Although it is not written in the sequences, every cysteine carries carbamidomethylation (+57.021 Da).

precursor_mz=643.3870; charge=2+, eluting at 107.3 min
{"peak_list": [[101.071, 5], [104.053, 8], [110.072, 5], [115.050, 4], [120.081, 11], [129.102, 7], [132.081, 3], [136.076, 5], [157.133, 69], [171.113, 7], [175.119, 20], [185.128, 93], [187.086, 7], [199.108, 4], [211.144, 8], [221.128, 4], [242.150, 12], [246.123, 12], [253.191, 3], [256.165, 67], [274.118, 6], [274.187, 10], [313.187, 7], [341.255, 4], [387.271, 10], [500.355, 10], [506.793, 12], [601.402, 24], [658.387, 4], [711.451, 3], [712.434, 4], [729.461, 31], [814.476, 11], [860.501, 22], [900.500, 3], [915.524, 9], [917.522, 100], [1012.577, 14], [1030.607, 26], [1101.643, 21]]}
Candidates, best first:
1. ALALGMQTLIVR	high, 99%
Mods: none
Precursor mass error: +0.5 ppm
Matched intensity: 82%
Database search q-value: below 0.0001
Stretches of unproven order: A1-L2
Assigned peaks: {"y8": 917.522, "b2": 185.128, "a2": 157.133, "b3": 256.165, "y6": 729.461, "y9": 1030.607, "y5": 601.402, "y7": 860.501, "y10": 1101.643, "y1": 175.119, "b10": 1012.577, "internal ALG": 242.150, "y2": 274.187, "y3": 387.271, "y4": 500.355, "M immonium": 104.053, "internal LG": 171.113, "Q immonium": 101.071, "y6-NH3": 712.434, "y8-NH3": 900.500, "y6-H2O": 711.451}

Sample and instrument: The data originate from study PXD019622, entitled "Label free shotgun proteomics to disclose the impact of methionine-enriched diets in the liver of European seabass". The biological source of the sample is Dicentrarchus labrax. The sample: material: liver; time: 85 days of feeding. The digestion used trypsin. Note that the instrument was Q Exactive.